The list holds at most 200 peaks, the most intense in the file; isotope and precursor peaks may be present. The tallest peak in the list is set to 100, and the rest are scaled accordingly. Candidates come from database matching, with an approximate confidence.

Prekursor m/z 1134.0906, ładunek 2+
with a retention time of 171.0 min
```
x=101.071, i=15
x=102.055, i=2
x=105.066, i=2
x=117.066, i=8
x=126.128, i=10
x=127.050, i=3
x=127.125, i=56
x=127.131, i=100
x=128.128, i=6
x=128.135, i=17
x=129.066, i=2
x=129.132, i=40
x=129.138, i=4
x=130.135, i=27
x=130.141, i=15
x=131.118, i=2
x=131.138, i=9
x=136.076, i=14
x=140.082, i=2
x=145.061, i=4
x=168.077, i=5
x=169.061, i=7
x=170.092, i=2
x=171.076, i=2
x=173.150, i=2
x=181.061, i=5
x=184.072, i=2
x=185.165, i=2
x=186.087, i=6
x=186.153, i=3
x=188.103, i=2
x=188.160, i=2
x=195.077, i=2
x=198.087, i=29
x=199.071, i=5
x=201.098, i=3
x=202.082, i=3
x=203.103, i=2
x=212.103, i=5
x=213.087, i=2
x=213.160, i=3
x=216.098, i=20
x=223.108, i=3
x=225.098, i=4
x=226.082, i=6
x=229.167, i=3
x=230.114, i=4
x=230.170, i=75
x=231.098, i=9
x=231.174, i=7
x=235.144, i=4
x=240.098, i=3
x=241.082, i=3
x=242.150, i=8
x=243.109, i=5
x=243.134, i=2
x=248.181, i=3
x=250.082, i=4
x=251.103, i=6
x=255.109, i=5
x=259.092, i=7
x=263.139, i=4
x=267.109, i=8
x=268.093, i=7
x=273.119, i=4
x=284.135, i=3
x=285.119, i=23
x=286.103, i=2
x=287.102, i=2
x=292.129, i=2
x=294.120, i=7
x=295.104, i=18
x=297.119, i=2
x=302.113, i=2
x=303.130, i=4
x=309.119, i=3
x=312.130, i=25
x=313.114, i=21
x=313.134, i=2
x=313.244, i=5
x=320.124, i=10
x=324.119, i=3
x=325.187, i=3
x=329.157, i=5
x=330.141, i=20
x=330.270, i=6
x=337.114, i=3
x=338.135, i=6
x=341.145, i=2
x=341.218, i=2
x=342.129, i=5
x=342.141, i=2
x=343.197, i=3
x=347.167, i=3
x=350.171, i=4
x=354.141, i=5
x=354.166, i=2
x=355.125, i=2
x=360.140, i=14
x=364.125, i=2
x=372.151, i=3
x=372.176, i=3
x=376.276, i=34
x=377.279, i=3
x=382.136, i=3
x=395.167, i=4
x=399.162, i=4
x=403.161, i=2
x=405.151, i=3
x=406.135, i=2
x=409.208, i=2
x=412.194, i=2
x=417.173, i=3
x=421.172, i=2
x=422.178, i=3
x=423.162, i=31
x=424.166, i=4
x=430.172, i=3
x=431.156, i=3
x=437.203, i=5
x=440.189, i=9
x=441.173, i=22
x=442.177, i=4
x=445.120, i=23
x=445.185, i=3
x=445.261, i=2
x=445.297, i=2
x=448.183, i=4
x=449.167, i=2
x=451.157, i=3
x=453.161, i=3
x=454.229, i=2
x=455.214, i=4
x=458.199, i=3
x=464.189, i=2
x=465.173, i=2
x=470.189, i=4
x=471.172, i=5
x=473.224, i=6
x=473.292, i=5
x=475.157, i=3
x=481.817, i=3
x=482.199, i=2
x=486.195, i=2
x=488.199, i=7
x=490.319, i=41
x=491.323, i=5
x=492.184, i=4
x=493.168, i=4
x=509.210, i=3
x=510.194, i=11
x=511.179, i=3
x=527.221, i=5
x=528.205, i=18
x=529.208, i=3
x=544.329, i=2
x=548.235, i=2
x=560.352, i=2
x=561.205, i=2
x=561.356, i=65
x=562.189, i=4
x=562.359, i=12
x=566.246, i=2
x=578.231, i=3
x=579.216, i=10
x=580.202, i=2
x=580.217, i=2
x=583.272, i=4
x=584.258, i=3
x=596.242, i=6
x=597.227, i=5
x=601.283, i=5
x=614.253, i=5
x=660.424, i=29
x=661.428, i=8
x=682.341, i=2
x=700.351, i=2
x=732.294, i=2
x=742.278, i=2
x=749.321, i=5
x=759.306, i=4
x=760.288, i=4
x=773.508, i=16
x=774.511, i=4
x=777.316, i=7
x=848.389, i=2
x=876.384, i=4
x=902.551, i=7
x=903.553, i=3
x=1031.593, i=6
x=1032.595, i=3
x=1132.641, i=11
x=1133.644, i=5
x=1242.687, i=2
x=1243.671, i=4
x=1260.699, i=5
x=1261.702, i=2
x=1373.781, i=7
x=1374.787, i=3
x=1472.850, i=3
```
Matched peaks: y1 376.28, y2 490.32, y3 561.36, y4 660.42, y5 773.51, y6 902.55, y7 1031.59, y9 1260.70, y10 1373.78, y11 1472.85, b2 186.09, b3 243.11, b4 330.14, b5 458.20, y2-NH3 473.29, y3-NH3 544.33, y9-H2O 1242.69, y9-NH3 1243.67, b2-H2O 168.08, b2-NH3 169.06, b3-H2O 225.10, b3-NH3 226.08, b4-H2O 312.13, b4-NH3 313.11, b5-H2O 440.19, b5-NH3 441.17, b6-H2O 527.22, b6-NH3 528.21, b7-H2O 614.25, b8-H2O 777.32, b9-H2O 876.38, a1 101.07, int. GS-CO 117.07, int. GS-H2O 127.05, int. GS 145.06, int. GGS-H2O 184.07, int. VL-CO 185.17, int. SQ-CO 188.10, int. SQ-H2O 198.09, int. GGS 202.08, int. TE-CO 203.10, int. QT-H2O 212.10, int. TE-H2O 213.09, int. VL 213.16, int. SQ 216.10, int. SY-CO 223.11, int. QT 230.11, int. TE 231.10, int. YV-CO 235.14, int. EE-H2O 241.08, int. LQ 242.15, int. EL 243.13, int. SY 251.10, int. GSQ-H2O 255.11, int. EE 259.09, int. YV 263.14, int. GSQ 273.12, int. SQS-H2O 285.12, int. SQS 303.13, int. SSY-H2O 320.12, int. LQT-H2O 325.19, int. SSY 338.14, int. VLQ 341.22, int. TEE-H2O 342.13, int. LQT 343.20, int. SYV 350.17, int. EEL-H2O 354.17, int. TEE 360.14, int. EEL 372.18, int. SSYV 437.20, int. TEEL 473.22, int. QTEE 488.20, imm. E 102.06, imm. Y 136.08, tag ion 230.17, reporter ion 126.13, reporter ion 127.13, reporter ion 127.13, reporter ion 128.13, reporter ion 128.14, reporter ion 129.13, reporter ion 129.14, reporter ion 130.14, reporter ion 130.14, reporter ion 131.14, tag ion iso1 231.17, b4-H2O iso1 313.13, y1 iso1 377.28, b5-NH3 iso1 442.18, y2 iso1 491.32, b6-NH3 iso1 529.21, y3 iso1 562.36, y4 iso1 661.43, y5 iso1 774.51, y6 iso1 903.55, y7 iso1 1032.60, y9 iso1 1261.70, y10 iso1 1374.79
Ranked matches:
* QGGSQSSYVLQTEELVANK[+229.1629] (99%)
Modified residues: a TMT 6/10/11-plex tag on K19 | Chemical formula: C94[13C]4H160N25[15N]O35 | Calculated monoisotopic mass: 2266.1644 Da | Mass error: +1.0 ppm | Explained intensity: 73% | Cleavages seen: 14 of 18 | Organism: Homo sapiens

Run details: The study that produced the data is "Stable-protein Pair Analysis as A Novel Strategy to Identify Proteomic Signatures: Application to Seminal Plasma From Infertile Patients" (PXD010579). The sample material stems from Homo sapiens. Recorded for this sample: material: seminal plasma. Peptides were produced with trypsin as the protease. Setup: LTQ Orbitrap Velos, HCD.